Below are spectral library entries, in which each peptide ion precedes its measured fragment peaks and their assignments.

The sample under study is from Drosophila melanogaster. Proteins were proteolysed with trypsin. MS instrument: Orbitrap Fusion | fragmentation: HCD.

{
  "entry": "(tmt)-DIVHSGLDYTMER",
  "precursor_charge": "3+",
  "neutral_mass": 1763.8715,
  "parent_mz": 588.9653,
  "mzs": [1209.5408, 1072.4812, 1071.4783, 1054.4706, 1053.4681, 985.4495, 984.4465, 927.4252, 814.3410, 699.3138, 694.4092, 666.4144, 657.3423, 648.3373, 605.2734, 596.2684, 595.7670, 583.2955, 568.3538, 557.3500, 536.2504, 534.2919, 533.7904, 529.3550, 525.2866, 524.7851, 519.2235, 462.7809, 458.2814, 457.2975, 453.2741, 435.2021, 430.2864, 419.7347, 418.1757, 411.2731, 410.7295, 396.7319, 391.2240, 382.2186, 380.1452, 377.2265, 376.2758, 373.1718, 368.2214, 362.1355, 347.7078, 345.1972, 333.7105, 325.7130, 304.1616, 287.1351, 286.1398, 273.2124, 269.1245, 261.0905, 251.1028, 248.1808, 233.0956, 230.1703, 225.0983, 175.1192, 158.0926, 136.0759],
  "intensities": [3, 26, 21, 3, 3, 17, 15, 5, 20, 33, 4, 3, 3, 2, 2, 4, 2, 7, 2, 100, 10, 9, 8, 15, 5, 4, 2, 2, 66, 4, 3, 4, 18, 9, 4, 2, 13, 5, 8, 7, 3, 3, 5, 4, 3, 3, 17, 33, 5, 2, 3, 5, 2, 3, 3, 2, 3, 6, 2, 9, 5, 21, 3, 4],
  "label": ["", "y9 13C", "y9", "y9-H2O 13C", "y9-H2O", "y8 13C", "y8", "y7", "y6", "y5", "b4", "a4", "", "", "", "", "y10-H2O(2+)", "", "", "b3", "y4", "b8(2+) 13C", "b8(2+)", "a3", "b8-H2O(2+) 13C", "b8-H2O(2+)", "y4-NH3", "", "b2", "", "", "y3", "a2", "b6(2+)", "y3-NH3", "", "b6-H2O(2+)", "", "b5(2+)", "b5-H2O(2+)", "DYT internal", "", "", "SGLD internal", "", "TME internal", "b4(2+)", "b1", "", "", "y2", "y2-NH3", "GLD internal", "", "", "ME internal", "", "", "TM internal", "intact tag", "HS internal", "y1", "y1-NH3", "immonium Y"]
}
ID confidence: very high, 99%

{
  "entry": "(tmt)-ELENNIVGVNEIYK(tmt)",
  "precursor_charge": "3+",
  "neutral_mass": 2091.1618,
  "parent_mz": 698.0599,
  "mzs": [1239.7306, 1237.7252, 1150.6671, 1098.5995, 1066.6897, 1051.5989, 1041.5781, 1034.5729, 994.5774, 942.5096, 914.5153, 906.4770, 895.5094, 878.4828, 855.5509, 829.4258, 828.4237, 812.3982, 801.4308, 781.4660, 763.4554, 760.4040, 715.3825, 687.3878, 677.3669, 662.4078, 652.4233, 619.3616, 601.3396, 586.4127, 573.3444, 562.3398, 539.3391, 515.3389, 491.3026, 472.2967, 471.7581, 468.2451, 458.2031, 444.3019, 433.2971, 415.2162, 406.7027, 400.1826, 376.2756, 359.2127, 357.1766, 343.2542, 343.1611, 331.2178, 329.2384, 323.0985, 315.2593, 301.2436, 276.1342, 271.1401, 248.1807, 244.0928, 230.1702, 229.0931, 226.0823, 216.0979, 157.0972, 120.0809],
  "intensities": [3, 3, 5, 14, 3, 13, 11, 4, 2, 29, 10, 3, 17, 3, 3, 100, 3, 4, 15, 10, 3, 3, 31, 2, 5, 3, 26, 2, 20, 4, 2, 3, 70, 2, 4, 17, 6, 2, 2, 4, 3, 12, 4, 5, 40, 8, 3, 3, 2, 2, 5, 3, 2, 4, 3, 4, 2, 11, 31, 3, 5, 3, 3, 4],
  "label": ["", "", "y8", "b8", "", "y7", "b7", "y7-NH3", "y6", "b6", "a6", "", "y5", "y5-NH3", "", "b5", "", "b5-NH3", "a5", "y4", "y4-H2O", "", "b4", "a4", "", "", "y3", "", "b3", "", "a3", "", "y2", "", "", "b2", "", "", "", "a2", "", "", "", "GVNE internal", "y1", "b1", "LEN internal", "", "VNE internal", "a1", "", "", "", "", "", "GVN internal", "", "EN internal", "intact tag", "NN internal", "EN-H2O internal", "EN-CO internal", "VG internal", ""]
}
ID confidence: very high, 99%

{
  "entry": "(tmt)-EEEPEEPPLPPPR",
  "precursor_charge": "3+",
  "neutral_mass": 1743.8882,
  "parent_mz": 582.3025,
  "mzs": [990.4919, 972.4354, 954.4255, 944.4408, 922.4486, 921.4459, 865.4271, 864.4236, 859.3537, 843.3929, 815.3983, 775.3940, 773.4666, 756.4446, 751.3401, 748.3215, 731.2944, 714.3499, 699.4238, 676.4136, 664.3079, 646.3515, 634.2784, 617.2975, 599.2871, 589.3025, 586.3394, 579.3610, 550.3662, 488.2550, 471.3121, 468.2762, 466.2767, 460.2599, 449.2503, 387.2366, 376.2752, 369.2240, 359.2124, 356.1449, 352.1975, 343.2538, 338.7103, 331.2174, 308.1965, 299.1710, 289.1616, 289.0850, 288.2027, 272.1714, 255.1450, 248.1805, 233.6420, 230.1700, 227.1025, 211.1440, 209.0920, 199.1076, 195.1127, 187.1077, 183.1491, 175.1189, 174.0583, 136.0757],
  "intensities": [4, 48, 4, 26, 12, 11, 4, 4, 8, 48, 18, 11, 35, 31, 18, 9, 4, 7, 7, 75, 6, 8, 5, 82, 5, 19, 36, 14, 4, 24, 5, 4, 100, 5, 14, 36, 12, 16, 13, 6, 8, 4, 6, 5, 8, 4, 12, 4, 7, 6, 4, 8, 25, 25, 9, 10, 4, 5, 7, 6, 15, 21, 6, 7],
  "label": ["", "b6", "b6-H2O", "a6", "", "", "", "", "", "b5", "a5", "", "y7", "y7-NH3", "", "", "", "b4", "", "y6", "", "", "", "b3", "b3-H2O", "a3", "", "y5", "", "b2", "", "", "y4", "a2", "y4-NH3", "y7(2+)", "", "y3", "b1", "EEP internal", "y3-NH3", "", "y6(2+)", "a1", "PPL internal", "", "", "", "", "y2", "y2-NH3", "", "y4(2+)", "intact tag", "EP internal", "PL internal", "EP-H2O internal", "EP-CO internal", "PP internal", "", "PL-CO internal", "y1", "", ""]
}
ID confidence: very high, 99%

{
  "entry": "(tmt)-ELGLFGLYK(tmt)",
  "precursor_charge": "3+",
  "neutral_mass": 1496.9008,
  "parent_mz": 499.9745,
  "mzs": [960.5808, 959.5778, 932.5858, 931.5830, 857.5173, 856.5140, 846.4934, 818.4988, 802.5031, 789.4716, 761.4767, 709.4454, 652.4236, 642.4030, 624.3925, 620.3610, 614.4081, 539.3393, 538.3367, 529.3188, 485.3290, 475.3445, 472.2972, 460.2245, 444.3022, 386.2603, 376.2758, 375.2717, 359.2485, 359.2130, 344.2131, 331.2544, 331.2181, 270.1732, 249.1599, 248.1809, 230.1704, 205.0974, 188.1599, 177.1024, 176.1599, 171.1130, 143.1181, 136.0759, 120.0809],
  "intensities": [3, 2, 3, 2, 2, 2, 39, 1, 1, 16, 6, 21, 9, 80, 1, 2, 28, 100, 1, 75, 1, 3, 13, 3, 3, 1, 73, 1, 1, 17, 1, 1, 5, 3, 3, 1, 20, 3, 1, 2, 1, 1, 9, 26, 59],
  "label": ["", "b7", "", "a7", "", "y5", "b6", "a6", "", "b5", "a5", "y4", "y3", "b4", "b4-H2O", "", "a4", "y2", "", "b3", "", "", "b2", "", "a2", "", "y1", "", "y1-NH3", "b1", "", "", "a1", "y2(2+)", "", "", "intact tag", "FG internal", "", "FG-CO internal", "", "LG internal", "LG-CO internal", "immonium Y", "immonium F"]
}
ID confidence: very high, 99%

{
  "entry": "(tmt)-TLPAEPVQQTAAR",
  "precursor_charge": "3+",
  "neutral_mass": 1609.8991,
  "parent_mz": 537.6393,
  "mzs": [937.5560, 910.5648, 870.4789, 853.4512, 838.4871, 773.4262, 756.3977, 741.4342, 723.4239, 713.4392, 674.3577, 657.3286, 656.3471, 639.3198, 612.3914, 584.3967, 546.2992, 541.3545, 529.2725, 528.2891, 497.3279, 453.2452, 444.3015, 435.7429, 426.2910, 418.2404, 416.3067, 412.1822, 401.2141, 400.2753, 394.1718, 376.2753, 341.1453, 340.1609, 331.2176, 328.6770, 325.1867, 323.1347, 320.1637, 317.1928, 313.2070, 304.1942, 303.2227, 300.1663, 298.1395, 287.1914, 271.1808, 257.1243, 248.1806, 246.1559, 240.0978, 239.1137, 230.1701, 229.1294, 228.1341, 212.1028, 209.0920, 197.1284, 176.1596, 175.1190, 173.0920, 169.1336, 169.0972, 158.0924],
  "intensities": [3, 2, 39, 3, 2, 22, 2, 85, 2, 24, 74, 16, 8, 3, 59, 17, 29, 6, 6, 4, 2, 2, 100, 5, 5, 21, 11, 3, 2, 4, 2, 5, 4, 2, 29, 8, 8, 3, 2, 9, 2, 2, 5, 3, 6, 3, 7, 4, 6, 6, 5, 3, 15, 6, 3, 2, 2, 12, 2, 18, 2, 34, 4, 4],
  "label": ["b7", "", "y8", "y8-NH3", "b6", "y7", "y7-NH3", "b5", "b5-H2O", "a5", "y6", "y6-NH3", "y6-H2O", "", "b4", "a4", "y5", "b3", "y5-NH3", "y5-H2O", "", "PVQQ internal", "b2", "y8(2+)", "b2-H2O", "y4", "a2", "", "y4-NH3", "", "", "", "", "", "b1", "y6-H2O(2+)", "PVQ internal", "", "", "y3", "", "", "a1", "y3-NH3", "PAE internal", "", "", "QQ internal", "", "y2", "", "", "intact tag", "y2-NH3", "VQ internal", "", "", "PV internal", "", "y1", "TA internal", "PV-CO internal", "PA internal", "y1-NH3"]
}
ID confidence: very high, 99%

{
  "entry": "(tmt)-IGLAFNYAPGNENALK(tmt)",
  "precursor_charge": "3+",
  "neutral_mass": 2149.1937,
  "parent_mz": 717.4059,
  "mzs": [1080.6123, 1079.6093, 1071.6001, 1054.5743, 1052.6183, 1051.6147, 1009.5753, 1008.5723, 980.5776, 974.5477, 957.5208, 917.5270, 845.5090, 817.5144, 803.4832, 785.4726, 741.4352, 731.4659, 703.4709, 685.9142, 674.4402, 657.4138, 628.3505, 584.3972, 583.2475, 566.2208, 560.3972, 557.3135, 556.4023, 536.3036, 527.7894, 513.3600, 512.2103, 504.7895, 495.1836, 489.3600, 485.3650, 478.1571, 467.1888, 459.3129, 450.1620, 400.2757, 398.1671, 381.1404, 380.1593, 376.2757, 370.1720, 343.2543, 331.2179, 315.2593, 288.2030, 270.1085, 269.1245, 262.1187, 250.1186, 248.1808, 244.0928, 241.1296, 230.1703, 226.0823, 175.1192, 155.0817, 136.0758, 120.0809],
  "intensities": [17, 15, 40, 8, 4, 4, 25, 24, 14, 13, 4, 5, 100, 12, 8, 5, 5, 41, 7, 9, 29, 4, 8, 72, 7, 5, 29, 5, 5, 13, 5, 31, 4, 6, 7, 48, 8, 3, 4, 3, 4, 12, 17, 3, 4, 65, 5, 13, 4, 7, 11, 3, 16, 10, 4, 13, 5, 3, 42, 3, 5, 7, 59, 30],
  "label": ["b8 13C", "b8", "y8", "y8-NH3", "a8 13C", "a8", "b7 13C", "b7", "a7", "y7", "y7-NH3", "y6", "b6", "a6", "y5", "y5-H2O", "", "b5", "a5", "", "y4", "y4-NH3", "", "b4", "PGNENA internal", "", "y3", "", "a4", "y8(2+)", "y8-NH3(2+)", "b3", "PGNEN internal", "", "", "y2", "a3", "", "", "", "", "b2", "PGNE internal", "", "", "y1", "", "b1", "", "a1", "", "", "PGN internal", "FN internal", "", "", "NE internal", "", "intact tag", "NE-H2O internal", "", "PG internal", "immonium Y", "immonium F"]
}
ID confidence: very high, 99%